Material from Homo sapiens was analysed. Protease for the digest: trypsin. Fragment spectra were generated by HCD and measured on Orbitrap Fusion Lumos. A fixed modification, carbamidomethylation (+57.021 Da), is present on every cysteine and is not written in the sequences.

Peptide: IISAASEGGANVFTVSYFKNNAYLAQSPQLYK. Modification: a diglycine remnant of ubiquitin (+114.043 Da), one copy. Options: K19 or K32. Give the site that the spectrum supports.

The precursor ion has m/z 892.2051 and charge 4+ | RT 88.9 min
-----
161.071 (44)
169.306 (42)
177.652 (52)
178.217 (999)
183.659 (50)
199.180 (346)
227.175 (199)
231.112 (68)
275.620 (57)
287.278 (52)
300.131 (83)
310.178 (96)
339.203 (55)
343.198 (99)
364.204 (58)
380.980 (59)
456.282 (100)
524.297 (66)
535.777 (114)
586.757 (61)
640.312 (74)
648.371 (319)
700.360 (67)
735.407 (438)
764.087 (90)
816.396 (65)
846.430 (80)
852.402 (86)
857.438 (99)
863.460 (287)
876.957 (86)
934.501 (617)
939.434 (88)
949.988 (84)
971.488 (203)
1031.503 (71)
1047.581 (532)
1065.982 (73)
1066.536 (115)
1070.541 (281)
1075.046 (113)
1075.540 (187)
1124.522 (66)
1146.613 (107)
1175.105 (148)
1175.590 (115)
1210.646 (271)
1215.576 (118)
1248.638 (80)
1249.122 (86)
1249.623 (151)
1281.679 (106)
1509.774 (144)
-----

The residue carrying it is K19: IISAASEGGANVFTVSYFK(+114.04)NNAYLAQSPQLYK. Ion evidence (y6 at 735.407, y8 at 934.501 and y9 at 1047.581) fits K19, not K32.

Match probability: 0.99
Fragment annotation: 934.501 = y8 | 1047.581 = y9 | 735.407 = y6 | 199.180 = a2 | 648.371 = y5 | 863.460 = y7 | 1070.541 = b12 | 1210.646 = y10 | 971.488 = b11 | 227.175 = b2 | 1075.540 = y17(2+) isotope | 1175.105 = y19(2+) | 1509.774 = y13 | 1066.536 = y17-17(2+) | 1075.046 = y17(2+) | 1281.679 = y11 | 456.282 = b5 | 857.438 = b10 | 343.198 = internal ISAA | 310.178 = y2 | 949.988 = y15(2+) | 300.131 = internal NNA | 846.430 = y7-17 | 1248.638 = y20(2+) | 640.312 = internal SYFK(+114.04) | 1031.503 = y16(2+) | 524.297 = y9(2+) | 339.203 = internal PQL